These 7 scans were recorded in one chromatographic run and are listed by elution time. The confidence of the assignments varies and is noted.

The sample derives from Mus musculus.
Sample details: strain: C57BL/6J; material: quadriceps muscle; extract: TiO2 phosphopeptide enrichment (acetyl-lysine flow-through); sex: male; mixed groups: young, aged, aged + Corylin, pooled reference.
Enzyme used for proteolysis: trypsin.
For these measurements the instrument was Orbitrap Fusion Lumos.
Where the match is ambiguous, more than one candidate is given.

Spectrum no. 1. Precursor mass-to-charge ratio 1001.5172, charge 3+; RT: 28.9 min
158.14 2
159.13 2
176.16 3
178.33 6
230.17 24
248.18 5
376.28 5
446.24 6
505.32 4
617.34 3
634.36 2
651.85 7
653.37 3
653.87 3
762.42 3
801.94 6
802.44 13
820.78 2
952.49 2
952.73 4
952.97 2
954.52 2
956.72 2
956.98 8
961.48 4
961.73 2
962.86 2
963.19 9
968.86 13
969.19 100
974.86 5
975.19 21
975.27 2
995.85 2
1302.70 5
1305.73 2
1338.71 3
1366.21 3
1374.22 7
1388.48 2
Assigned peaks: y1 (376.28), y2 (505.32), y3 (634.36), y4 (762.42), y7 (1305.73), y7 2+ (653.37), y10 2+ (801.94), b2 (446.24), b8-H3PO4 (1302.70), b8-H3PO4 2+ (651.85), p-H3PO4 3+ (968.86), intact tag (230.17), y7 2+ M+1 (653.87)
Peptide: [+229.1629]-TDAQ[+0.9840]K[+229.1629]T[+79.9663]ESPAEGK[+229.1629]EQEEK[+229.1629]
Certainty: 85%
Also possible: [+229.1629]-TDAQK[+229.1629]TES[+79.9663]PAEGK[+229.1629]EQEEK[+229.1629] at M+1, 5%

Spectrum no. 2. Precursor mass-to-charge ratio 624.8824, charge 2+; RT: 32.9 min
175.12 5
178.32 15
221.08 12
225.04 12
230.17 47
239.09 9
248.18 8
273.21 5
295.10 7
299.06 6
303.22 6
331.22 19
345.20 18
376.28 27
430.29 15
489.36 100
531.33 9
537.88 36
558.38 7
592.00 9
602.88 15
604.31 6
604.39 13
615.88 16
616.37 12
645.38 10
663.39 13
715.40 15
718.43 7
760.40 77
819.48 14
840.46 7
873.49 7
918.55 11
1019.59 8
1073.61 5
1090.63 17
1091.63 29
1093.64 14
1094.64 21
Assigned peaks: y1 (376.28), y2 (489.36), y3 (604.39), y4 (718.43), y5 (819.48), y6 (918.55), b1 (331.22), b2 (430.29), b3 (531.33), b4 (645.38), b5 (760.40), b6 (873.49), a1 (303.22), p-H2O 2+ (615.88), p-NH3 2+ (616.37), intact tag (230.17)
Peptide: [+229.1629]-TVTNN[+0.9840]LK[+229.1629]
Certainty: 99%
Also possible: none found

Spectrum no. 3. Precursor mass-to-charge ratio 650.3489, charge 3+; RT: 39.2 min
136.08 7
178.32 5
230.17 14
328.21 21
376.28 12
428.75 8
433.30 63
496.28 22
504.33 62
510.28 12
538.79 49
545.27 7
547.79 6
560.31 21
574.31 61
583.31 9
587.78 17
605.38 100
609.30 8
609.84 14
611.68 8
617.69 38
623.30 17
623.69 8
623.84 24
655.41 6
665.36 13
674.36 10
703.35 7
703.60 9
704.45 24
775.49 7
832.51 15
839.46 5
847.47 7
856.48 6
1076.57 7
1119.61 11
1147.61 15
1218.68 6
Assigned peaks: y1 (376.28), y2 (433.30), y3 (504.33), y4 (605.38), y5 (704.45), y6 (775.49), y7 (832.51), b9 2+ (587.78), b10 2+ (623.30), b4-H3PO4 (655.41), b4-H3PO4 2+ (328.21), b7-H3PO4 (856.48), b7-H3PO4 2+ (428.75), b8-H3PO4 2+ (510.28), b9-H3PO4 (1076.57), b9-H3PO4 2+ (538.79), b10-H3PO4 (1147.61), b10-H3PO4 2+ (574.31), b11-H3PO4 2+ (623.84), b12-H3PO4 2+ (674.36), p-H3PO4 3+ (617.69), imm Y (136.08), intact tag (230.17)
Peptide: [+229.1629]-RSLS[+79.9663]GSGYGAVTAGK[+229.1629]
Certainty: 80%
Also possible: [+229.1629]-RS[+79.9663]LSGSGYGAVTAGK[+229.1629], 15%

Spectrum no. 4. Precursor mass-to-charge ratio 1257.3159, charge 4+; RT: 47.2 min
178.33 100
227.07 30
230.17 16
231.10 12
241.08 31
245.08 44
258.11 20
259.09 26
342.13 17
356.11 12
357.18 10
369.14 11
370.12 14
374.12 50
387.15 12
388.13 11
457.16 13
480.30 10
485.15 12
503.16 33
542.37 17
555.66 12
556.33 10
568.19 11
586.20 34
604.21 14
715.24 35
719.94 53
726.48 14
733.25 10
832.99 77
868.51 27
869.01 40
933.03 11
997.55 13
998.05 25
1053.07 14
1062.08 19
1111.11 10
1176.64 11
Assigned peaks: y4 (726.48), y5 2+ (542.37), y8 2+ (719.94), y8 3+ (480.30), y10 2+ (832.99), y10 3+ (555.66), y11 2+ (868.51), y12 2+ (933.03), y13 2+ (997.55), y15 2+ (1111.11), y14-NH3 2+ (1053.07), int(EQV) (357.18), int(EEQ-H2O) (369.14), int(EEE-H2O) (370.12), int(EEQ) (387.15), int(EEE) (388.13), intact tag (230.17), y11 2+ M+1 (869.01), y13 2+ M+1 (998.05)
Peptide: [+229.1629]-EETEQVEEQY[+79.9663]EEEEEAQEEEVQEEAPEPEEK[+229.1629]PRPK[+229.1629]
Certainty: 35%
Also possible: [+229.1629]-EET[+79.9663]EQVEEQYEEEEEAQEEEVQEEAPEPEEK[+229.1629]PRPK[+229.1629], 25%

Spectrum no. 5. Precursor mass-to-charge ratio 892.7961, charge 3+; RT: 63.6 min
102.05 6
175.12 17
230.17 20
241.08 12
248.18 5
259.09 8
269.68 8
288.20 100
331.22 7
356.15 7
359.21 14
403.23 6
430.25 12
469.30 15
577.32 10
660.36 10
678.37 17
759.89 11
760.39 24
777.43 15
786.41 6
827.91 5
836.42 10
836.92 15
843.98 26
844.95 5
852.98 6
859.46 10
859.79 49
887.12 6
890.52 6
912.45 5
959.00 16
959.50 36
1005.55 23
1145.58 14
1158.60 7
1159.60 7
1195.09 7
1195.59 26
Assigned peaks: y1 (175.12), y2 (288.20), y3 (403.23), y5 (760.39), y9 (1158.60), y13 2+ (836.42), b1 (359.21), b2 (430.25), b3 (577.32), b4 (678.37), b5 (777.43), b6 (890.52), b7 (1005.55), b11 2+ (759.89), b13 2+ (844.95), b15 2+ (959.00), b18 2+ (1195.09), y13-NH3 2+ (827.91), a1 (331.22), p-NH3 3+ (887.12), imm E (102.05), intact tag (230.17), y13 2+ M+1 (836.92), b15 2+ M+1 (959.50), y9 M+1 (1159.60)
Peptide: [+229.1629]-EAFTVIDQNRDGIIDK[+100.0160]EDLR
Certainty: 85%
Also possible: none found

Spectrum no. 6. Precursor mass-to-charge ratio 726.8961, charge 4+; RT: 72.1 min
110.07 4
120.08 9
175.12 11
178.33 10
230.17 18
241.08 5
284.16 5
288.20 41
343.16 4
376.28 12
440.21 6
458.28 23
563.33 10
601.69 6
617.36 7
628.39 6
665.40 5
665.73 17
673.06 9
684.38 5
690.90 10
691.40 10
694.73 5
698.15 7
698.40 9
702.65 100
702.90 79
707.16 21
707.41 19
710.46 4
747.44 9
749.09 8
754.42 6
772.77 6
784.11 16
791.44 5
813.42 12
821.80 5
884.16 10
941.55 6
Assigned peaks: y1 (175.12), y5 (563.33), y7 (791.44), b2 (458.28), b4 (684.38), b5 (813.42), imm F (120.08), intact tag (230.17)
Peptide: [+229.1629]-LDPEQ[+0.9840]LPVRPK[+229.1629]S[+79.9663]VDLDAFVAR
Certainty: 50%
Also possible: none found

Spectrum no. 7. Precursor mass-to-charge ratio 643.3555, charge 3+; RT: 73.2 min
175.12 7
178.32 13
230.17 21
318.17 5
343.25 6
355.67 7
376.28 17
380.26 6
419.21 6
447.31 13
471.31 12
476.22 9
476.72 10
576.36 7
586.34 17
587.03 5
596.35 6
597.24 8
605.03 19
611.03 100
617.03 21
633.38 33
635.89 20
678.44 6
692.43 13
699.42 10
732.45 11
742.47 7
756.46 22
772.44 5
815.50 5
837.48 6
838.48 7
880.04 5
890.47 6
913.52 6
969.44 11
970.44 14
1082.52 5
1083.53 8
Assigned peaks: y1 (376.28), y2 (447.31), y3 (576.36), y4 (633.38), y5 (732.45), b3 (597.24), b7 (969.44), b8 (1082.52), intact tag (230.17), b7 M+1 (970.44), b8 M+1 (1083.53)
Peptide: [+229.1629]-C[+45.9877]M[+15.9949]ALSTAILVGEAK[+229.1629] at M+1
Certainty: 99%
Also possible: none found